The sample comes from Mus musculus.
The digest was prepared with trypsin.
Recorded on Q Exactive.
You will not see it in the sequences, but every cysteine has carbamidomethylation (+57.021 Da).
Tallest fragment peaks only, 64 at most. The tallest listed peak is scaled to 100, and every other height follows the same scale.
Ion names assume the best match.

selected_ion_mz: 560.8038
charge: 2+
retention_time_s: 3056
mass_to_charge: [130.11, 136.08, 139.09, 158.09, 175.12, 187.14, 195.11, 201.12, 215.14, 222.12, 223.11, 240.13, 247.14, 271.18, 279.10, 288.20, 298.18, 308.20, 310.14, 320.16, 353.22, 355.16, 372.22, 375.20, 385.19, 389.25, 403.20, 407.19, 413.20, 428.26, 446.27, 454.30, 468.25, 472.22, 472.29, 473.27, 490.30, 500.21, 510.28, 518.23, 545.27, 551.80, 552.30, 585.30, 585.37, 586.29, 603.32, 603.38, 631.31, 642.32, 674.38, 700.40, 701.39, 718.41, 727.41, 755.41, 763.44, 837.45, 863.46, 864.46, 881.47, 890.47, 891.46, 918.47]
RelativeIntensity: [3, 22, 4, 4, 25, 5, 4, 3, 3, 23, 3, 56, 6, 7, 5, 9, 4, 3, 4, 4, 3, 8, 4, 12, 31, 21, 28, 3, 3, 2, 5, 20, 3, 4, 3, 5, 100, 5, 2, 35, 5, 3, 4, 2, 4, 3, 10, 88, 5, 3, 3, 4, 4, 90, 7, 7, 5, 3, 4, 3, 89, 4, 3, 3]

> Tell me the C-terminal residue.
Arginine, symbol R.

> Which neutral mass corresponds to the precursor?
Neutral mass = 2 × (m/z − 1.00728) = 1119.593 Da.

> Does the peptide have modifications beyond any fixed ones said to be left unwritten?
Modified: yes (cyclisation to pyroglutamate on the N-terminus).

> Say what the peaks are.
175.12 (y1) | 288.20 (y2) | 389.25 (y3) | 490.30 (y4) | 603.38 (y5) | 718.41 (y6) | 881.47 (y7) | 240.13 (b2) | 403.20 (b3) | 518.23 (b4) | 631.31 (b5) | 158.09 (y1-NH3) | 271.18 (y2-NH3) | 372.22 (y3-NH3) | 472.29 (y4-H2O) | 473.27 (y4-NH3) | 585.37 (y5-H2O) | 700.40 (y6-H2O) | 701.39 (y6-NH3) | 863.46 (y7-H2O) | 222.12 (b2-H2O) | 223.11 (b2-NH3) | 385.19 (b3-H2O) | 500.21 (b4-H2O) | 375.20 (a3) | 603.32 (a5) | 551.80 (precursor-H2O^2) | 187.14 (internal IT-CO) | 215.14 (internal IT) | 279.10 (internal YD) | 407.19 (internal KYD) | 136.08 (Imm-Y) | 552.30 (precursor-H2O^2 M+1)

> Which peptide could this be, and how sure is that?
[Gln->pyro-Glu]-QKYDITTLR [99%]
Further peaks fit a co-eluting peptide: TTARDPIYPPDPPIK, 3+, precursor 560.97. Ions: 454.30 (y4) | 545.27 (b5) | 642.32 (b6) | 755.41 (b7) | 763.44 (y7) | 918.47 (b8)